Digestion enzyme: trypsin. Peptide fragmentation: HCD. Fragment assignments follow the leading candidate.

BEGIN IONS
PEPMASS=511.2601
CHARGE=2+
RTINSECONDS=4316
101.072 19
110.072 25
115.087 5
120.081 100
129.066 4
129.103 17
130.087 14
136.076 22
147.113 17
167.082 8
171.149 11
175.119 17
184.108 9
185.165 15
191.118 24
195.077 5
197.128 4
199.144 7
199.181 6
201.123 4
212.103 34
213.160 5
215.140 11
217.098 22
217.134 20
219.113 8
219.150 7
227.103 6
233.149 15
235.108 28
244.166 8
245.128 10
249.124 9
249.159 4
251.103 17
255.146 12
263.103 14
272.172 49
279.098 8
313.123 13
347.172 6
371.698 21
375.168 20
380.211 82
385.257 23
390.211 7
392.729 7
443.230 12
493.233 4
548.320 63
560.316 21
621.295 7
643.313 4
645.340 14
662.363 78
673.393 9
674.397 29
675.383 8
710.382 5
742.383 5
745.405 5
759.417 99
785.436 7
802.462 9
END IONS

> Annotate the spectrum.
Imm-F (120.081); Imm-Y (136.076); y1 (175.119); internal-PN-CO (184.108); internal-PN (212.103); a2 (235.108); y2-NH3 (255.146); b2 (263.103); y2 (272.172); y6-NH3++ (371.698); internal-PNY (375.168); y6++ (380.211); y3 (385.257); y4 (548.320); y5-NH3 (645.340); y5 (662.363); y6-NH3 (742.383); y6 (759.417)

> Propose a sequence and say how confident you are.
1. FDPNYIPR - 99%

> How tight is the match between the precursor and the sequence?
Taking 511.2587 as the calculated m/z, the error equals +2.7 ppm.